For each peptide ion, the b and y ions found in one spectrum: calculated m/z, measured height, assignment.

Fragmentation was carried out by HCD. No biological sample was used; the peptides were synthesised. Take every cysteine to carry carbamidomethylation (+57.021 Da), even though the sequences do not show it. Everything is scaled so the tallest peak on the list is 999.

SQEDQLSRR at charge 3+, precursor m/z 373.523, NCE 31
mz:166.11 ab:18 "y2++", mz:175.12 ab:448 "y1", mz:209.63 ab:62 "y3++", mz:216.10 ab:193 "b2", mz:266.17 ab:122 "y4++", mz:330.20 ab:979 "y5++", mz:387.71 ab:488 "y6++", mz:418.25 ab:50 "y3",
mz:452.24 ab:999 "y7++", mz:516.27 ab:96 "y8++", mz:531.34 ab:20 "y4"

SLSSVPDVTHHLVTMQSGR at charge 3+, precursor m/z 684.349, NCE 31
mz:175.12 ab:44 "y1", mz:201.12 ab:282 "b2", mz:288.16 ab:60 "b3", mz:319.17 ab:22 "y3", mz:340.16 ab:11 "y6++", mz:375.19 ab:22 "b4", mz:447.23 ab:22 "y4", mz:474.26 ab:15 "b5",
mz:514.77 ab:40 "y9++", mz:578.27 ab:27 "y5", mz:583.30 ab:84 "y10++", mz:633.82 ab:64 "y11++", mz:679.32 ab:125 "y6", mz:683.36 ab:112 "y12++", mz:740.87 ab:42 "y13++", mz:778.39 ab:124 "y7",
mz:789.40 ab:999 "y14++", mz:838.93 ab:77 "y15++", mz:882.45 ab:58 "y16++", mz:891.47 ab:140 "y8", mz:925.96 ab:370 "y17++", mz:1028.53 ab:192 "y9", mz:1165.59 ab:69 "y10", mz:1266.64 ab:34 "y11",
mz:1577.79 ab:23 "y14"

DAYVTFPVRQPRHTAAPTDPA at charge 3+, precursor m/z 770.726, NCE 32
mz:187.07 ab:37 "b2", mz:187.11 ab:990 "y2", mz:302.13 ab:100 "y3", mz:350.13 ab:134 "b3", mz:449.20 ab:26 "b4", mz:500.24 ab:40 "y5", mz:550.25 ab:13 "b5", mz:571.27 ab:5 "y6",
mz:709.37 ab:10 "y13++", mz:715.88 ab:16 "b12++", mz:784.41 ab:10 "b13++", mz:807.43 ab:31 "y15++", mz:834.93 ab:13 "b14++", mz:870.45 ab:44 "b15++", mz:880.96 ab:24 "y16++", mz:905.97 ab:172 "b16++",
mz:931.49 ab:93 "y17++", mz:954.50 ab:10 "b17++", mz:981.02 ab:46 "y18++", mz:1005.02 ab:154 "b18++", mz:1062.53 ab:999 "b19++", mz:1062.55 ab:999 "y19++", mz:1177.60 ab:6 "b10"

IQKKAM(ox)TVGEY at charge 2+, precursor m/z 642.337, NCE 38
mz:182.08 ab:999 "y1", mz:242.15 ab:452 "b2", mz:368.15 ab:70 "y3", mz:498.34 ab:69 "b4", mz:569.38 ab:92 "b5", mz:716.41 ab:72 "b6", mz:817.46 ab:34 "b7", mz:914.43 ab:46 "y8",
mz:916.53 ab:65 "b8", mz:1042.52 ab:154 "y9"

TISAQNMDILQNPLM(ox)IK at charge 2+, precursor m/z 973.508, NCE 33
mz:147.11 ab:151 "y1", mz:215.14 ab:539 "b2", mz:260.20 ab:207 "y2", mz:302.17 ab:247 "b3", mz:373.21 ab:77 "b4", mz:407.23 ab:325 "y3", mz:501.27 ab:82 "b5", mz:520.32 ab:61 "y4",
mz:615.31 ab:57 "b6", mz:617.37 ab:999 "y5", mz:731.41 ab:485 "y6", mz:746.35 ab:60 "b7", mz:787.41 ab:13 "y13++", mz:859.47 ab:268 "y7", mz:972.55 ab:442 "y8", mz:1085.64 ab:164 "y9",
mz:1200.67 ab:257 "y10", mz:1329.65 ab:14 "b12", mz:1331.71 ab:129 "y11", mz:1445.75 ab:178 "y12", mz:1573.81 ab:32 "y13", mz:1644.84 ab:19 "y14", mz:1731.88 ab:34 "y15"

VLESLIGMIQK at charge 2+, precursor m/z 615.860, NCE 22
mz:147.11 ab:177 "y1", mz:213.16 ab:786 "b2", mz:275.17 ab:107 "y2", mz:342.20 ab:219 "b3", mz:388.26 ab:126 "y3", mz:429.23 ab:106 "b4", mz:509.78 ab:148 "y9++", mz:519.30 ab:132 "y4",
mz:542.32 ab:289 "b5", mz:566.33 ab:120 "y10++", mz:576.32 ab:840 "y5", mz:655.40 ab:201 "b6", mz:689.40 ab:803 "y6", mz:712.42 ab:43 "b7", mz:843.46 ab:83 "b8", mz:889.52 ab:530 "y8",
mz:956.55 ab:58 "b9", mz:1018.56 ab:999 "y9", mz:1084.61 ab:52 "b10", mz:1131.64 ab:44 "y10"

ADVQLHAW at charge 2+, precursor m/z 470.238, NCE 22
mz:187.07 ab:250 "b2", mz:205.10 ab:741 "y1", mz:276.13 ab:66 "y2", mz:286.14 ab:135 "b3", mz:327.67 ab:16 "y5++", mz:368.19 ab:59 "b7++", mz:377.21 ab:447 "y6++", mz:413.19 ab:179 "y3",
mz:414.20 ab:96 "b4", mz:434.72 ab:52 "y7++", mz:526.28 ab:366 "y4", mz:527.28 ab:124 "b5", mz:654.34 ab:499 "y5", mz:664.34 ab:62 "b6", mz:735.38 ab:999 "b7", mz:753.40 ab:432 "y6",
mz:868.43 ab:153 "y7"

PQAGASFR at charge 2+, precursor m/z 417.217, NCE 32
mz:175.12 ab:153 "y1", mz:226.12 ab:322 "b2", mz:240.63 ab:4 "y4++", mz:297.16 ab:45 "b3", mz:304.66 ab:3 "y6++", mz:322.19 ab:27 "y2", mz:354.18 ab:3 "b4", mz:368.69 ab:4 "y7++",
mz:409.22 ab:115 "y3", mz:480.26 ab:49 "y4", mz:537.28 ab:341 "y5", mz:608.32 ab:999 "y6", mz:736.37 ab:401 "y7"

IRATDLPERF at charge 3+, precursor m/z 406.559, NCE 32
mz:166.09 ab:15 "y1", mz:270.19 ab:26 "b2", mz:274.64 ab:177 "y4++", mz:279.16 ab:10 "b5++", mz:322.19 ab:112 "y2", mz:341.23 ab:11 "b3", mz:442.28 ab:39 "b4", mz:451.23 ab:306 "y3",
mz:548.28 ab:644 "y4", mz:557.30 ab:999 "b5", mz:661.37 ab:8 "y5", mz:670.39 ab:54 "b6"

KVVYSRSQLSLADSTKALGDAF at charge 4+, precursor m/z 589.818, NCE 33
mz:166.09 ab:999 "y1", mz:228.17 ab:57 "b2", mz:237.12 ab:96 "y2", mz:327.24 ab:32 "b3", mz:352.15 ab:2 "y3", mz:383.55 ab:5 "b10+++", mz:409.17 ab:2 "y4", mz:410.74 ab:2 "b7++",
mz:455.24 ab:3 "y9++", mz:474.77 ab:24 "b8++", mz:490.30 ab:5 "b4", mz:531.31 ab:36 "b9++", mz:574.82 ab:77 "b10++", mz:588.66 ab:4 "b16+++", mz:612.34 ab:21 "b17+++", mz:631.37 ab:50 "b11++",
mz:650.03 ab:5 "b18+++", mz:666.89 ab:40 "b12++", mz:669.04 ab:10 "b19+++", mz:707.38 ab:38 "b20+++", mz:721.39 ab:10 "y7", mz:724.40 ab:59 "b13++", mz:731.06 ab:7 "b21+++", mz:767.91 ab:24 "b14++",
mz:818.44 ab:35 "b15++", mz:820.47 ab:4 "b7", mz:822.44 ab:8 "y8", mz:882.49 ab:10 "b16++", mz:918.00 ab:8 "b17++", mz:948.53 ab:6 "b8", mz:1060.57 ab:7 "b20++", mz:1061.61 ab:10 "b9",
mz:1148.64 ab:5 "b10"

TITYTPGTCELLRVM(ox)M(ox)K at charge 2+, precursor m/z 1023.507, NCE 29
mz:215.14 ab:291 "b2", mz:294.15 ab:90 "y2", mz:316.19 ab:355 "b3", mz:479.25 ab:80 "b4", mz:540.25 ab:63 "y4", mz:580.30 ab:185 "b5", mz:696.35 ab:93 "y5", mz:733.86 ab:881 "y12++",
mz:734.37 ab:429 "b7", mz:784.39 ab:254 "y13++", mz:865.92 ab:108 "y14++", mz:916.44 ab:287 "y15++", mz:922.52 ab:55 "y7", mz:1211.59 ab:68 "y9", mz:1369.66 ab:56 "y11", mz:1466.72 ab:999 "y12",
mz:1506.76 ab:60 "b13", mz:1567.76 ab:135 "y13", mz:1605.83 ab:46 "b14"

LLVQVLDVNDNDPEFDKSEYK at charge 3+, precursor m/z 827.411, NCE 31
mz:147.11 ab:145 "y1", mz:227.18 ab:999 "b2", mz:310.18 ab:266 "y2", mz:326.24 ab:160 "b3", mz:439.22 ab:125 "y3", mz:454.30 ab:203 "b4", mz:526.25 ab:170 "y4", mz:553.37 ab:104 "b5",
mz:571.77 ab:275 "y9++", mz:629.29 ab:41 "y10++", mz:654.35 ab:159 "y5", mz:686.31 ab:39 "y11++", mz:769.37 ab:131 "y6", mz:800.84 ab:210 "y13++", mz:850.38 ab:185 "y14++", mz:907.89 ab:199 "y15++",
mz:916.44 ab:123 "y7", mz:964.43 ab:394 "y16++", mz:1013.97 ab:336 "y17++", mz:1045.48 ab:52 "y8", mz:1077.99 ab:127 "y18++", mz:1127.53 ab:164 "y19++", mz:1142.54 ab:781 "y9", mz:1257.56 ab:83 "y10",
mz:1371.61 ab:103 "y11", mz:1486.63 ab:54 "y12", mz:1600.68 ab:87 "y13"